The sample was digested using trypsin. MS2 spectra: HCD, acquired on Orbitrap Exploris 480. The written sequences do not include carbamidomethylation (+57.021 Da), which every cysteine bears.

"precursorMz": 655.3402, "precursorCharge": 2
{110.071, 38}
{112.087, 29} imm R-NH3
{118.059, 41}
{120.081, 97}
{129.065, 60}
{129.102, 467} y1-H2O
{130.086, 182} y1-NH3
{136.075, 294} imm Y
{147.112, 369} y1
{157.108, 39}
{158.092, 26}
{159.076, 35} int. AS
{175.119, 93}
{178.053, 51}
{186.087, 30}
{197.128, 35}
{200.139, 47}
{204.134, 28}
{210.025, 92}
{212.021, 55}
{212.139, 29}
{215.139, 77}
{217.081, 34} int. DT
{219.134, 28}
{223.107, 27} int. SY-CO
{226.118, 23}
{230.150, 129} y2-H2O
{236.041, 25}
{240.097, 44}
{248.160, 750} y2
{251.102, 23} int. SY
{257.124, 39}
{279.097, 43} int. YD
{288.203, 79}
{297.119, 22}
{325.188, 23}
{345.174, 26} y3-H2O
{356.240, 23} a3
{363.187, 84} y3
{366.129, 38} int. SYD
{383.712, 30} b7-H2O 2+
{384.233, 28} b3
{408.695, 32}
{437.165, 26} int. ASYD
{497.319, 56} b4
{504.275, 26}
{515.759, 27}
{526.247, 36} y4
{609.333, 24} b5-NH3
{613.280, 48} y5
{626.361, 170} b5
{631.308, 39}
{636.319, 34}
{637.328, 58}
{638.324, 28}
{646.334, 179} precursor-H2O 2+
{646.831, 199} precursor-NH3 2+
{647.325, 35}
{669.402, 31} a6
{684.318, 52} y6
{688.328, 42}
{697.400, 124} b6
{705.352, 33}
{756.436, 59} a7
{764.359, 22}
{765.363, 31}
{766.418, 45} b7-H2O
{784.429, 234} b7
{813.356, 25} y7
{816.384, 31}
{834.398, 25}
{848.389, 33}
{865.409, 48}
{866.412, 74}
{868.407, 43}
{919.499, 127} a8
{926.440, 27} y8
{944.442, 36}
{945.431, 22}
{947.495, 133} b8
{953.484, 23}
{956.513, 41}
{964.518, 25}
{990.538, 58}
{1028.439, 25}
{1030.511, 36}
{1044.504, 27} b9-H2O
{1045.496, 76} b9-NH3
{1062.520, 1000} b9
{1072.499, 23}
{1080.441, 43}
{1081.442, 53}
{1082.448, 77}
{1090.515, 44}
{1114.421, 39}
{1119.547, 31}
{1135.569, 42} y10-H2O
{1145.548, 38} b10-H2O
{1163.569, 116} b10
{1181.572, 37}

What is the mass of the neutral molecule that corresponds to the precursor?
1308.666 Da, i.e. (m/z − 1.00728) × 2.

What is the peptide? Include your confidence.
RNILEASYDTK, 99%

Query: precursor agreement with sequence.
The theoretical m/z is 655.3410, which gives an error of -1.2 ppm.